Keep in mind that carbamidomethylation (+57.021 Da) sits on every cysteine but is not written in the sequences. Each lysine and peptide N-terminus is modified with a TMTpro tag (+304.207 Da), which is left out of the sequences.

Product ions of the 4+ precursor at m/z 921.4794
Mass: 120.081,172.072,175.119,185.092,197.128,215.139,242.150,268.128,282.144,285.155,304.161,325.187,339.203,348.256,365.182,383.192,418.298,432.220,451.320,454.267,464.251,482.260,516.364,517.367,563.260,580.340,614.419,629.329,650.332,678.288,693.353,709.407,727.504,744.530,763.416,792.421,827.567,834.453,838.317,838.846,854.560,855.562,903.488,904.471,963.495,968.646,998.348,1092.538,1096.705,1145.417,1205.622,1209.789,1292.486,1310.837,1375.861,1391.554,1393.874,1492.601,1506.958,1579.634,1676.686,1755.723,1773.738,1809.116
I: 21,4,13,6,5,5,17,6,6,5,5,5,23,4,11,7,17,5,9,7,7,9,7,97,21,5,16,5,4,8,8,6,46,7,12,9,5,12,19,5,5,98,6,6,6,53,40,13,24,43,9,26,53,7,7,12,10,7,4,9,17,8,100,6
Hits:
1. LVPLQIQLTTLGNLTPPSTVFFCCDMQER (confidence 99%)
Modified residues: only the fixed ones | Monoisotopic mass: 3681.8893 Da | Error: -0.2 ppm | Bonds covered: 24 of 28 | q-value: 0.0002 | Measured neutral mass: 3681.888 Da | Residues whose order the peaks leave open: T10-L14
Peak labels:
Imm-F	120.081
int GN	172.072
y1	175.119
int PS	185.092
int VP	197.128
int LT	215.139
int LQ	242.150
int PPS	282.144
int LGN	285.155
y2	304.161
int PLQ	339.203
int TPPS	383.192
b1	418.298
y3	432.220
int PPSTV	482.260
b2	517.367
y4	563.260
b3	614.419
int PPSTVF	629.329
y5	678.288
b4	727.504
a5	827.567
y6	838.317
y13 2+	838.846
b5	855.562
b6	968.646
y7	998.348
b7	1096.705
y8	1145.417
b8	1209.789
y9	1292.486
b9	1310.837
y10	1391.554
b10-H2O	1393.874
y11	1492.601
b11-H2O	1506.958
y12	1579.634
y13	1676.686
y14-H2O	1755.723
y14	1773.738
b14	1809.116

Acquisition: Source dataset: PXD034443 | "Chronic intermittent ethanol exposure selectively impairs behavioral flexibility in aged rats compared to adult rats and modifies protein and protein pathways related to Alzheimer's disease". Sample: Rattus norvegicus. The sample: material: hippocampus; time: young adult (8 weeks old at start); tmt mix: ethanol gavage and water gavage rats; fraction: 23. Digested with trypsin. The instrument used was Q Exactive HF.